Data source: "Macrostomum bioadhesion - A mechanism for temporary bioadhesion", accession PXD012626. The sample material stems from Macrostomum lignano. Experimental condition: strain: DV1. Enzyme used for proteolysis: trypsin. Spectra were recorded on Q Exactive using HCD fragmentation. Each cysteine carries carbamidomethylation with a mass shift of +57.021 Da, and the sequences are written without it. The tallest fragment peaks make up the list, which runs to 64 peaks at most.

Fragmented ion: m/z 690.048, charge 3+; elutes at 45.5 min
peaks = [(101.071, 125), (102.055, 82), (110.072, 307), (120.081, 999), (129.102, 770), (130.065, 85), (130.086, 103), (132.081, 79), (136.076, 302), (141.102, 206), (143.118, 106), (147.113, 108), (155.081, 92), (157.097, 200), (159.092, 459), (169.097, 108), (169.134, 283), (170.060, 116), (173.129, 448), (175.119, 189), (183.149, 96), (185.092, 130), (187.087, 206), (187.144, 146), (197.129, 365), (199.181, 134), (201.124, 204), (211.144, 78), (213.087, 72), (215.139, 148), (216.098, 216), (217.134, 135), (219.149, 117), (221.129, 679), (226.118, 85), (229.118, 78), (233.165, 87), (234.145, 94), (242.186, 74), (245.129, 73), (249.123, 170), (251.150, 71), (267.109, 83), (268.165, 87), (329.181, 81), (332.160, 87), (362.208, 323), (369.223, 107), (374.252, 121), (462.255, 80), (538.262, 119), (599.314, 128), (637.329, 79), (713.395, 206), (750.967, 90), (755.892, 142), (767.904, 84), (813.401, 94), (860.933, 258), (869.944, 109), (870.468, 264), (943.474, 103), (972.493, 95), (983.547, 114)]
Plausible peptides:
1. LTLKNEESGLISALHEVSK, 0.90
Modifications: none; Chemical formula: C90H154N24O31; Matched intensity: 24%; Bond coverage: 8 of 18; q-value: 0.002
Marked peaks:
ion	m/z
Imm-E	102.06
Imm-H	110.07
y1-H2O	129.10
y1-NH3	130.09
y1	147.11
a2	187.14
b2-H2O	197.13
b2	215.14
y2	234.15
y4	462.26
y5	599.31
y8	870.47
b9	972.49
y9	983.55